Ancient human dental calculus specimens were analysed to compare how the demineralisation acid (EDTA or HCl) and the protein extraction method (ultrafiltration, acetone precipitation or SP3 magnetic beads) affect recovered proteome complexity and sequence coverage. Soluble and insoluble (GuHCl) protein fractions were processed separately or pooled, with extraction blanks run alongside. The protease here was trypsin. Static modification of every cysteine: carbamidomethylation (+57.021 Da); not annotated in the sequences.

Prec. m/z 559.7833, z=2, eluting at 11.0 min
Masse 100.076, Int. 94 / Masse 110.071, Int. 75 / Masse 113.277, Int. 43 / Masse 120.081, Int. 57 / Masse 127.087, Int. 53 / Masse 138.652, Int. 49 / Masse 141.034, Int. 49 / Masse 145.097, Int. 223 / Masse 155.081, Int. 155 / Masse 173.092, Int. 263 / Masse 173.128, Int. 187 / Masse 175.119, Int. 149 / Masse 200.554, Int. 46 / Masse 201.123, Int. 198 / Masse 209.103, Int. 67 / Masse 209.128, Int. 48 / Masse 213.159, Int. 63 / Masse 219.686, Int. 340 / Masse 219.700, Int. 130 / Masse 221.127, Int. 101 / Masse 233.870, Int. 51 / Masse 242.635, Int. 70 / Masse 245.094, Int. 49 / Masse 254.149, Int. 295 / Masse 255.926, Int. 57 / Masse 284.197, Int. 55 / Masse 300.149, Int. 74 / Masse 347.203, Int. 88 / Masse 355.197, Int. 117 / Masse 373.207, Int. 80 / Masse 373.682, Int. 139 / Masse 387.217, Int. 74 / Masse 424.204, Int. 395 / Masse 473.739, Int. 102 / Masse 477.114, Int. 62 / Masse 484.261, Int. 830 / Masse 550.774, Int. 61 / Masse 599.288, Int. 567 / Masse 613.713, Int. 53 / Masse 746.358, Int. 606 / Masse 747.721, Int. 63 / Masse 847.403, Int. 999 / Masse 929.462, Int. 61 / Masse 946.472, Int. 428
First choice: ATVTFDHATR
Confidence: 0.99
PTMs: none | Molecular formula: C48H75N15O16 | Calculated monoisotopic mass: 1117.5516 Da | Precursor error: +0.4 ppm | Explained intensity: 79% | Precursor neutral mass: 1117.552 Da
Labelled peaks: immonium H 110.071, immonium F 120.081, a2 145.097, b2-H2O 155.081, b2 173.092, internal TV-CO 173.128, y1 175.119, internal TV 201.123, internal HA 209.103, b3-H2O 254.149, y5++ 300.149, y3 347.203, b4-H2O 355.197, b4 373.207, y6++ 373.682, y7++ 424.204, y8++ 473.739, y4 484.261, parent-H2O++ 550.774, y5 599.288, y6 746.358, y7 847.403, y8 946.472